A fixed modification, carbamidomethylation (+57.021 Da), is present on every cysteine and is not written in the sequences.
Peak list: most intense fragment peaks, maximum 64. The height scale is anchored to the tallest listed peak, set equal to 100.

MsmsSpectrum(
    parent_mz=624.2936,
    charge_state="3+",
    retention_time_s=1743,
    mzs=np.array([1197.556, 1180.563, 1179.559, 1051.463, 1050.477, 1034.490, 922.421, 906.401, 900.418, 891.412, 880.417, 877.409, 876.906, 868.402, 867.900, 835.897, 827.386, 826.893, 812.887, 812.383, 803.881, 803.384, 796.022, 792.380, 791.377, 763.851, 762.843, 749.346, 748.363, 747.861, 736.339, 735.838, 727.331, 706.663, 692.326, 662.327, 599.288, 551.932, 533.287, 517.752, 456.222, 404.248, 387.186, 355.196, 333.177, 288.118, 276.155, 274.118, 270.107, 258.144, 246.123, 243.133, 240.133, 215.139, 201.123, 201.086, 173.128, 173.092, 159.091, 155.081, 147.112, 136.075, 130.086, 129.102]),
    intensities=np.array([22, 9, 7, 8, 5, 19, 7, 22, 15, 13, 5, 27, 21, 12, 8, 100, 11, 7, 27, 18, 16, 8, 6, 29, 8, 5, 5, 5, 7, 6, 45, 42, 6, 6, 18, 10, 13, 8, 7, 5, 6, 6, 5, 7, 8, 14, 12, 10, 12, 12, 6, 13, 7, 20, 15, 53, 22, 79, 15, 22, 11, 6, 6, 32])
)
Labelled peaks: y1+ +K (147.11); y2+ +E (276.16); y3+ +K (404.25); y4+ +E (533.29); y5+ +E (662.33); y6+ +E (791.38); y7+ +D (906.40); y8+ +K (1034.49); y8++ (517.75); y9+ +Y (1197.56); y9++ (599.29); y10++ +W (692.33); y11++ +S (735.84); y12++ +L (792.38); y13++ +S (835.90); y14++ +E (900.42); b2+ +AE (201.09); b3+ +S (288.12); y1-H2O+ (129.10); y1-NH3+ (130.09); y2-H2O+ (258.14); y6-H2O++ (387.19); y9-H2O+ (1179.56); y11-NH3++ (727.33); y13-H2O++ (826.89); y13-NH3++ (827.39); y14-H2O++ (891.41); b3-H2O+ (270.11); a2+ (173.09); int SL-CO (173.13); int SL (201.12); int SW-CO (246.12); int SW (274.12); imm Y (136.08); imm W (159.09); y11++ iso1 (736.34); y9-H2O+ iso1 (1180.56)
Hits:
- AESLSWYKDEEEKEK (99%)
PTMs: none
Calculated monoisotopic mass: 1869.8632 Da
Error: -2.3 ppm
Intensity explained: 71%
Bond coverage: 14 of 14
Organism: Homo sapiens
Measured neutral mass: 1869.859 Da
Order taken from the database: none

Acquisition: The sample was sourced from Homo sapiens. Sample details: strain: K562; treatment: none (nuclear proteome); extract: nuclear extract, FASP digest; method: label-free, SAX fractionation; fraction: SAX pH 3. Fragmentation | HCD.